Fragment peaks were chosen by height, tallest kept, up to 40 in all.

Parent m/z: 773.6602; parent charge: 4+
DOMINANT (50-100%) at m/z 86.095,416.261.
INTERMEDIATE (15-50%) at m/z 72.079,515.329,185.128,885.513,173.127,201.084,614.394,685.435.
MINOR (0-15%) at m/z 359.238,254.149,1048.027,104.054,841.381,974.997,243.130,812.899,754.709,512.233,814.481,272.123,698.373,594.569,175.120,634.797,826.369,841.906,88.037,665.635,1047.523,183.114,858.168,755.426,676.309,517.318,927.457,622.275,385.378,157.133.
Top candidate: VTATPHLGASTMEAQEGVAIEIAEAVVGALR (90%)
Chemical formula: C133H223N37O45S
Monoisotopic mass: 3090.6019 Da
Cleavages seen: 11 of 30
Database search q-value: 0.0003
Protein match: D-3-phosphoglycerate dehydrogenase (L484_027470, W9RY65)
Protein positions: 151-181
Fragment annotation: 72.079 [imm. V], 86.095 [imm. L/I], 104.054 [imm. M], 157.133 [int AI-28], 173.127 [a2], 175.120 [y1], 183.114 [b2-18], 185.128 [int AI], 254.149 [b3-18], 272.123 [int AEA], 359.238 [y3], 416.261 [y4], 515.329 [y5], 614.394 [y6], 685.435 [y7], 812.899 [b16(2+)], 814.481 [y8], 841.381 [b17(2+)], 885.513 [y9], 1047.523 [b21(2+)], 1048.027 [b21(2+) iso1]

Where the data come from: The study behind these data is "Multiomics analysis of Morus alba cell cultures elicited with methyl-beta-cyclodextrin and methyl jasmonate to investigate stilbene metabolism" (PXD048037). This sample is of Morus alba origin. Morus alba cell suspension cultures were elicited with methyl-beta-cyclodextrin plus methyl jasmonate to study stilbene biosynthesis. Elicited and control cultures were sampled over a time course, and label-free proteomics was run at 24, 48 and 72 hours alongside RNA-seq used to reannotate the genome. The sample: material: suspension culture cells; extract: total protein, phenol extraction, tryptic digest; treatment: control (unelicited); time: 72 h. Digestion: trypsin. Mass spectrometer 6550 iFunnel Q-TOF LC/MS, fragmentation CID.